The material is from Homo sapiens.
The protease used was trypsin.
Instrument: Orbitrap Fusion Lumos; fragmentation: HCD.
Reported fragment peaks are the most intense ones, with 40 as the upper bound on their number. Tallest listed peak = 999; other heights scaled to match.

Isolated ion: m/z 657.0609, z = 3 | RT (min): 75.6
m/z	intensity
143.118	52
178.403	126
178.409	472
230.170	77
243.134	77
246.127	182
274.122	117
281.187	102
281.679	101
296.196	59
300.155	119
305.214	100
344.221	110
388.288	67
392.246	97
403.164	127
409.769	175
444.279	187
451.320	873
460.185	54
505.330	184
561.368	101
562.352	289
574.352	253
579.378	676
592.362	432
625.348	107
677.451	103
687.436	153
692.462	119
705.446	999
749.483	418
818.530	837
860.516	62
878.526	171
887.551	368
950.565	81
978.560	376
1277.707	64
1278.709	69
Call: [+304.2071]-SISLLC[+57.0215]LEGLQK[+304.2071]
Match confidence: confident, 99%
Other possibilities: none
Modifications: a TMTpro tag on the N-terminus, carbamidomethylation on C6 and a TMTpro tag on K12
Precursor error: +1.7 ppm
Backbone bonds with an ion: 11 of 11
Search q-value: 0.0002
Neutral mass: 1968.161 Da
Ion assignments:
y1	451.32
y2	579.38
y3	692.46
y4	749.48
y5	878.53
b1	392.25
b2	505.33
b3	592.36
b4	705.45
b5	818.53
b6	978.56
b9	1277.71
y2-H2O	561.37
y2-NH3	562.35
y2-NH3^2	281.68
y5-H2O	860.52
b3-H2O	574.35
b4-H2O	687.44
a4	677.45
a6	950.57
int. LE	243.13
int. LC[+57.0215]-CO	246.13
int. LC[+57.0215]	274.12
int. LEG	300.16
int. C[+57.0215]LE	403.16
int. C[+57.0215]LEG	460.19
whole tag	305.21
b9+i	1278.71